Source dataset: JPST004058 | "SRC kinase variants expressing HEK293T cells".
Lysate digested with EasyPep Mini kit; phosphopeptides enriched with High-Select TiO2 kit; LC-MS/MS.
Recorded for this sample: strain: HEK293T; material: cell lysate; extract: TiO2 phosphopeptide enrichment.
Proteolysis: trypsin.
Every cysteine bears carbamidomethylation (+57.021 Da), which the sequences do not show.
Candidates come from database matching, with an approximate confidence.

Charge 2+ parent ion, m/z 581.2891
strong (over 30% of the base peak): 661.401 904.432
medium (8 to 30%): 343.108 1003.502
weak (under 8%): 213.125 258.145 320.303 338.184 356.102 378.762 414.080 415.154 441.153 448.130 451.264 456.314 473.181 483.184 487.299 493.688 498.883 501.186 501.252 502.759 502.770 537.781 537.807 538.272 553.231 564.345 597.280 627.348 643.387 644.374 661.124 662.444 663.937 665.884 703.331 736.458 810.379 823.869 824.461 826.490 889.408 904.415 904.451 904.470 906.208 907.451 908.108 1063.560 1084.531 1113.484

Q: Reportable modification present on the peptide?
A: Yes, the following: phosphorylation on Y4.

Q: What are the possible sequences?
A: SAVY[+79.9663]PLLYR
Match confidence: secure
Could also be: none

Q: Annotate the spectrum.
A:
338.184 → y_2
451.264 → y_3
564.345 → y_4
661.401 → y_5
904.432 → y_6
1003.502 → y_7
537.781 → y_8++
258.145 → b_3
644.374 → y_5-NH3
343.108 → int(VY[+79.9663])

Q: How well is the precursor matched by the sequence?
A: The mass error is +0.5 ppm, as the calculated m/z is 581.2888.

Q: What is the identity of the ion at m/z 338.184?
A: The signal at m/z 338.184 corresponds to y_2, namely the last 2 residues (YR), charge 1+.

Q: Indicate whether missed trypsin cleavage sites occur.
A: There are none.

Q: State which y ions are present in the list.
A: y2, y3, y4, y5, y6, y7 and y8.